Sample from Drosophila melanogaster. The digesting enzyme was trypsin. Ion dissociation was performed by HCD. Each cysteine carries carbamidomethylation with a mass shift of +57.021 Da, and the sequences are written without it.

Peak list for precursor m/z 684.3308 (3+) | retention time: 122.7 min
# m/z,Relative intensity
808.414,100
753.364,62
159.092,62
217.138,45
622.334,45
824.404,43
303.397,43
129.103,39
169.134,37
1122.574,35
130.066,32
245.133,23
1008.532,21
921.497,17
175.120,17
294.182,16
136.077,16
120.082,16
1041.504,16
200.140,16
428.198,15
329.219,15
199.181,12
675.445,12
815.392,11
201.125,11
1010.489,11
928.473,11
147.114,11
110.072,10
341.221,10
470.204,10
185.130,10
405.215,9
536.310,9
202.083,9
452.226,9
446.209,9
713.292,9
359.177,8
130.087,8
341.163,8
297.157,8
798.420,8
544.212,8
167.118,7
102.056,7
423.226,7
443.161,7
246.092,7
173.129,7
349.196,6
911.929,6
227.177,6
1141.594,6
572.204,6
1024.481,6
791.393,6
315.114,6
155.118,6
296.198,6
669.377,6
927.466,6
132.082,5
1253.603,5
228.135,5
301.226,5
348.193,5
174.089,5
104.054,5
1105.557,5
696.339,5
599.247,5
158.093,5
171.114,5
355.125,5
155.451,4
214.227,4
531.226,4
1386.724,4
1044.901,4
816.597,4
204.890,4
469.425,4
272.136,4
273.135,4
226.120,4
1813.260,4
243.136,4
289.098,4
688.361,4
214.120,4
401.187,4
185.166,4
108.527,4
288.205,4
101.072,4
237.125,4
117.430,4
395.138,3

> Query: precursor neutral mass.
2049.971 Da; that is (m/z − 1.00728) times 3.

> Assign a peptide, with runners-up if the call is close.
KVTPGWEENWAGCLEFK (prob. 0.99)

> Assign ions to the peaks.
753.364 → y6
159.092 → imm. W
824.404 → y7
129.103 → y1-18
294.182 → y2
120.082 → imm. F
1041.504 → b9
329.219 → b3
1010.489 → y8
147.114 → y1
470.204 → int(PGWE)
405.215 → y3-18
536.310 → y4
713.292 → int(PGWEEN)
130.087 → y1-17
341.163 → int(PGW)
798.420 → b7
102.056 → imm. E
423.226 → y3
1024.481 → b9-17
669.377 → b6
927.466 → b8
301.226 → a3
696.339 → y5
599.247 → int(PGWEE)
289.098 → int(AGC)
Probable second peptide in the scan: LMNSIWGLYNR (2+), giving y1 175.120, b2 245.133, b3 359.177, b4 446.209, y3 452.226, y5 622.334, y6 808.414, y7 921.497, y8 1008.532, y9 1122.574